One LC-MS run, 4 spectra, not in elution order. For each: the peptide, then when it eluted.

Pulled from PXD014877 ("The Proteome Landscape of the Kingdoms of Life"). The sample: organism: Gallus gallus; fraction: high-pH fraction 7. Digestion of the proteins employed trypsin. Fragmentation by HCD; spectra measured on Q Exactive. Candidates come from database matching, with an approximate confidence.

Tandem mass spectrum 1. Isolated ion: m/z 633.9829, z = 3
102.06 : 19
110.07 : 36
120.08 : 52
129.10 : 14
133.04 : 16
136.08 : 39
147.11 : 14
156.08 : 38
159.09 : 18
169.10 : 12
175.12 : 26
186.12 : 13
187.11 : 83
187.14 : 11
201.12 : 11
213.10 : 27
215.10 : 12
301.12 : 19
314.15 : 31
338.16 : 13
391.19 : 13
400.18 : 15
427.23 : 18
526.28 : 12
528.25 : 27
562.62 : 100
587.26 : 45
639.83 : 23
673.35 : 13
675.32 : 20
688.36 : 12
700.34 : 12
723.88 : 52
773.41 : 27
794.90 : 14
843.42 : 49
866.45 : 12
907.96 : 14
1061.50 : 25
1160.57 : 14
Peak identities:
175.12  y1
391.19  y3
528.25  y4
675.32  y5
338.16  y5++
1061.50  y9
1160.57  y10
673.35  y11++
794.90  y13++
843.42  y14++
562.62  y14+++
215.10  b2
187.11  a2
201.12  int(SL)
526.28  int(PGWK(+57.02))
102.06  imm(E)
110.07  imm(H)
120.08  imm(F)
159.09  imm(W)
Candidates, best first:
* DVPGWK(+57.02)VGESLFHTDR | 90%
Retention time: 138.1 min

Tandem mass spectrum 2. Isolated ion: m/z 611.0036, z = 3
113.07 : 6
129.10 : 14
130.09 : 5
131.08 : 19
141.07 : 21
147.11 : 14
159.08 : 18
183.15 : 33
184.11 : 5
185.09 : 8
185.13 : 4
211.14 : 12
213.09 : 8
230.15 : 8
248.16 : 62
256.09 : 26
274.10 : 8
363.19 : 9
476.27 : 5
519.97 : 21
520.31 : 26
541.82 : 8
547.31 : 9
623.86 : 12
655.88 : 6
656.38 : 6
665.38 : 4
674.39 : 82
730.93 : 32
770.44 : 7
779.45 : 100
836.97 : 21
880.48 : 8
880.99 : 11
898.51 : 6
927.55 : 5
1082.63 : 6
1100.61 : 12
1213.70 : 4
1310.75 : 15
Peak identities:
147.11  y1
248.16  y2
363.19  y3
476.27  y4
547.31  y5
927.55  y9
623.86  y11++
674.39  y12++
730.93  y13++
779.45  y14++
519.97  y14+++
836.97  y15++
880.48  y16++
159.08  b2
274.10  b3
129.10  y1-H2O
130.09  y1-NH3
230.15  y2-H2O
665.38  y12-H2O++
770.44  y14-H2O++
141.07  b2-H2O
256.09  b3-H2O
131.08  a2
183.15  int(PI-CO)
185.09  int(DP-CO)
185.13  int(AI)
211.14  int(PI)
213.09  int(DP)
520.31  y14+++ iso1
880.99  y16++ iso1
Candidates, best first:
* ASDPITYRPVAIALDTK | 99%
Retention time: 128.7 min

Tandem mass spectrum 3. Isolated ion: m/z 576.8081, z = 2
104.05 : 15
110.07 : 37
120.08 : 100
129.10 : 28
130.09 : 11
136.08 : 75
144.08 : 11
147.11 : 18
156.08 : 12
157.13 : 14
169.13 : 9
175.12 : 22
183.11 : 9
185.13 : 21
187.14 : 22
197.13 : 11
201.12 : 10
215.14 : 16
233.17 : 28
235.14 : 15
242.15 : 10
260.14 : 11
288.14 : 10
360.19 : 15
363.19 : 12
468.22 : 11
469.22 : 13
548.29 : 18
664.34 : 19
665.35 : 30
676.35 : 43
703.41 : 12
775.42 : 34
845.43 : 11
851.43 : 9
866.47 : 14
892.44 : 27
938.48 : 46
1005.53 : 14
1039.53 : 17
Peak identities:
175.12  y1
548.29  y4
676.35  y5
775.42  y6
938.48  y7
1039.53  y8
215.14  b2
197.13  b2-H2O
360.19  b3-H2O
187.14  a2
104.05  imm(M)
136.08  imm(Y)
Candidates, best first:
* LTYVQLMER | 99%
Retention time: 114.7 min

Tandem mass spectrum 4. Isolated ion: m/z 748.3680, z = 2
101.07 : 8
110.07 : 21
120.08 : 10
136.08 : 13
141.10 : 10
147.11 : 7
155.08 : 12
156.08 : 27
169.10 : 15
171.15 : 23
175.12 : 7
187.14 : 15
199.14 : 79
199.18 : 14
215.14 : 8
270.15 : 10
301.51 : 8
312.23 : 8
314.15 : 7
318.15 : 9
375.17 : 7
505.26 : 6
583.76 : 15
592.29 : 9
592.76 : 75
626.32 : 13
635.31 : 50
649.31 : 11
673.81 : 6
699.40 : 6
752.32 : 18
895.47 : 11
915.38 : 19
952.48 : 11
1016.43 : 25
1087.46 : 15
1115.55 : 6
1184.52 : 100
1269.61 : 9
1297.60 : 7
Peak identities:
175.12  y1
505.26  y4
592.29  y5
752.32  y6
915.38  y7
1016.43  y8
1087.46  y9
1184.52  y10
592.76  y10++
1297.60  y11
649.31  y11++
199.14  b2
312.23  b3
583.76  y10-H2O++
171.15  a2
141.10  int(PA-CO)
169.10  int(PA)
270.15  int(PAT)
136.08  imm(Y)
Candidates, best first:
* VVIPATYC(+57.02)SGIC(+57.02)R | 90%
Retention time: 103.4 min